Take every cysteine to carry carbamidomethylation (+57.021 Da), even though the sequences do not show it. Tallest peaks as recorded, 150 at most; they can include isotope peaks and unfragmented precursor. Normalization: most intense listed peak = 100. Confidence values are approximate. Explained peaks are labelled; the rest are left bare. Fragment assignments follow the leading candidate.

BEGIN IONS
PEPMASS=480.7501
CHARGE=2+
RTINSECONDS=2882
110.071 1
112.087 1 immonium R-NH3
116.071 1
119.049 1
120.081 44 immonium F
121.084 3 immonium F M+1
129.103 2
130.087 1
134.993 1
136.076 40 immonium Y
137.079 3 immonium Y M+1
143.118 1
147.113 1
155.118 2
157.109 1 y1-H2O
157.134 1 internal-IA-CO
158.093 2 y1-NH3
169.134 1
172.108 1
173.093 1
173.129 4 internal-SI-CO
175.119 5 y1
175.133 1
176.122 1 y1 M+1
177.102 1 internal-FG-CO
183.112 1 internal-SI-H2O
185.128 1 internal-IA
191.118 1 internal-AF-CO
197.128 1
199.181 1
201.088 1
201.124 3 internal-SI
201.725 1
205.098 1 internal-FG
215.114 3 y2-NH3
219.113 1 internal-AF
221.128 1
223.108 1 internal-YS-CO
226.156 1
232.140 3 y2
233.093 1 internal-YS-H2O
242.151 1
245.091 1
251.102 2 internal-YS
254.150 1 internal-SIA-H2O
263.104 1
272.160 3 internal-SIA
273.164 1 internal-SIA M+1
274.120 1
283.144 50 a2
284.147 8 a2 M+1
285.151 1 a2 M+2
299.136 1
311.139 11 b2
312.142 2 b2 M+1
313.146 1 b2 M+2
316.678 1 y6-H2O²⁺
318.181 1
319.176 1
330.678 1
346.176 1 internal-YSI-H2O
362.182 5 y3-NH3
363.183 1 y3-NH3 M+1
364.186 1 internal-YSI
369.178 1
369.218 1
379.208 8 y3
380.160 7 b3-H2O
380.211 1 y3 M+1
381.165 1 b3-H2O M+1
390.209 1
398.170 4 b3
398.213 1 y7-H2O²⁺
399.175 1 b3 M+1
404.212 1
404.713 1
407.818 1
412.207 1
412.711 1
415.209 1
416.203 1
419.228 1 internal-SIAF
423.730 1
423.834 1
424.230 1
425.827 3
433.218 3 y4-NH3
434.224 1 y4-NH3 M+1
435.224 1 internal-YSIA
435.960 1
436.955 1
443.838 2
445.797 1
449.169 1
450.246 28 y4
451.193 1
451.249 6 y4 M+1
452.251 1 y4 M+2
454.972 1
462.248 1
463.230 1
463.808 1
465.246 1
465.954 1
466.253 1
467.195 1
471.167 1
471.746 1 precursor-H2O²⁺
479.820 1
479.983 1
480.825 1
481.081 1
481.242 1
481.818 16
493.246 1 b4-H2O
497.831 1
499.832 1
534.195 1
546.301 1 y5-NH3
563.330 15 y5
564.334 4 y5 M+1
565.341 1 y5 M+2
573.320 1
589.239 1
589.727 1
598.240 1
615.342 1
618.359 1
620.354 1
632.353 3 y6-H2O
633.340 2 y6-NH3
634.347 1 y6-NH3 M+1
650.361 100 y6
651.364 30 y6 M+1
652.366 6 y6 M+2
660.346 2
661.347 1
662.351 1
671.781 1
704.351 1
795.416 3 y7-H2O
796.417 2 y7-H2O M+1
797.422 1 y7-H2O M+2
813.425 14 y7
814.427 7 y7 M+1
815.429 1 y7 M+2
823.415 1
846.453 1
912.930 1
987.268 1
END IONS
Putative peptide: FYSIAFGR
Match probability: 99%
Modifications: none
Elemental formula: C47H65N11O11
Calculated monoisotopic mass: 959.4865 Da
Precursor mass error: -0.9 ppm
Explained intensity: 89%
Bonds covered: 7 of 7
Protein: Protein FAN (NSMAF, Q92636)
Protein positions: 698-705
Order not fixed by the main ion series: none

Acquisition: The sample comes from Homo sapiens. The peptide ions were fragmented by HCD.